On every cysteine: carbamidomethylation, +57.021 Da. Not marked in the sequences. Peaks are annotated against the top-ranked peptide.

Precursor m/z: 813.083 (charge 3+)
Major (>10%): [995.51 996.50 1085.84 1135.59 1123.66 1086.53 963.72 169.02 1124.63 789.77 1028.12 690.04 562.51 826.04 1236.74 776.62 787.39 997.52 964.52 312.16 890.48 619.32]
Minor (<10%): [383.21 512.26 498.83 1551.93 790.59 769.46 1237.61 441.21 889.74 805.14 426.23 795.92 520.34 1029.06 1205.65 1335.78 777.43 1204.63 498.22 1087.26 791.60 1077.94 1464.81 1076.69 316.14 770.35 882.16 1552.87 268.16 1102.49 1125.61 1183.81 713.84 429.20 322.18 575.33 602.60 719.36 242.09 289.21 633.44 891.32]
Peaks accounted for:
289.21  y3 +GGR
426.23  y4 +H
769.46  y7 +ETI
995.51  y9 +PE
498.22  y9^2
1123.66  y10 +K
562.51  y10^2
1236.74  y11 +I
619.32  y11^2
1335.78  y12 +V
1464.81  y13 +E
1551.93  y14 +S
776.62  y14^2
963.72  y17^2 +FQV
1028.12  y18^2 +E
1085.84  y19^2 +D
1183.81  y21^2 +PV
789.77  y21^3
169.02  b2 +AP
268.16  b3 +V
383.21  b4 +D
512.26  b5 +E
787.39  b7 +FQ
1102.49  b10 +VSE
1076.69  y19-H2O^2
826.04  y15^2 or b15-H2O^2
996.50  y9+i
1124.63  y10+i
1237.61  y11+i
1552.87  y14+i
Peptide: APVDEFQVSEVIKPEETIHGGR, almost certain, 99%
Modified residues: none
Share of listed intensity explained: 63%
Bond coverage: 15 of 21
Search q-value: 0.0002

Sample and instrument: Sample conditions: organism: enrichment culture (Acetobacterium wieringae and Comamonas sp.); material: cells; medium: H2/bicarbonate minimal medium; treatment: isoprene; time: 10 days. Digestion was done with trypsin. Mass spectrometer Orbitrap Fusion Lumos, fragmentation HCD. Fragment m/z values are accurate only to about 0.5.